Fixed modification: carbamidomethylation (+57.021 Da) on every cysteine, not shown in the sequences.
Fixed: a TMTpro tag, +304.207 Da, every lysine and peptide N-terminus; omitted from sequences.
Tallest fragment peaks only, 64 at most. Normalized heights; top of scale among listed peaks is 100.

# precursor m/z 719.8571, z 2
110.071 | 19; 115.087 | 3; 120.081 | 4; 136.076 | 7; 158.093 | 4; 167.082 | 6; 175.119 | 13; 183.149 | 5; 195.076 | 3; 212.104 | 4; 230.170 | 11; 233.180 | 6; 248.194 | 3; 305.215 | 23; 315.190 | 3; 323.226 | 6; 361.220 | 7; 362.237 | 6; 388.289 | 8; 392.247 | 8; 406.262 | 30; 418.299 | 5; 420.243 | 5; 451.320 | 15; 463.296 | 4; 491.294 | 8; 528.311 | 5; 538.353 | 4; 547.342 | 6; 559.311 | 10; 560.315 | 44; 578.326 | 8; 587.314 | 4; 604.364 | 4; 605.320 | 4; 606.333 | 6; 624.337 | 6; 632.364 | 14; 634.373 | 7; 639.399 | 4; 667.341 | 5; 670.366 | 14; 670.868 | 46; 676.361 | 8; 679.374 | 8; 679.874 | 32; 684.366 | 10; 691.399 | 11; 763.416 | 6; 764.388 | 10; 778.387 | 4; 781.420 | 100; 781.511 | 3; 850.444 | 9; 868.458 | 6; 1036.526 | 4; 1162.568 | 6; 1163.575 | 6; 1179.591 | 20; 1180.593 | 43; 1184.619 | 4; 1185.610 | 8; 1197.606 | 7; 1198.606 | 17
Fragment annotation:
y1: 175.119
y3: 361.220
y5: 587.314
y6: 684.366
y7: 781.420
b1: 491.294
y1-NH3: 158.093
y6-NH3: 667.341
y7-H2O: 763.416
y7-NH3: 764.388
y8-H3PO4: 850.444
b2-H3PO4: 560.315
a1: 463.296
precursor-H3PO4++: 670.868
intact tag: 305.215
Match: WS[+79.9663]PPPEVSR (secure, 99%)
Formula: C56[13C]7H97N14[15N]2O20P
Calculated mass: 1437.6978 Da
Matched intensity: 40%
Bond coverage: 6 of 8
Source protein: Acetyl-coenzyme A synthetase, cytoplasmic (ACSS2, Q9NR19)
Peptide ends: one end was not made by the enzyme
Stretches of unproven order: P5-E6, V7-S8

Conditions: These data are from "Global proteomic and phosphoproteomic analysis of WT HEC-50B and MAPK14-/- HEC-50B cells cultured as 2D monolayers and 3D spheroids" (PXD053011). Organism(s): Homo sapiens. Experimental condition: strain: HEC-50B; material: cells; time: 12 days culture; extract: phosphopeptides (Fe-NTA enrichment); mixed conditions: wild type and MAPK14 knockout, 2D monolayer and 3D spheroid; fraction: 1. Digestion of the proteins employed trypsin. Spectra were acquired by HCD fragmentation; the instrument was Orbitrap Exploris 480.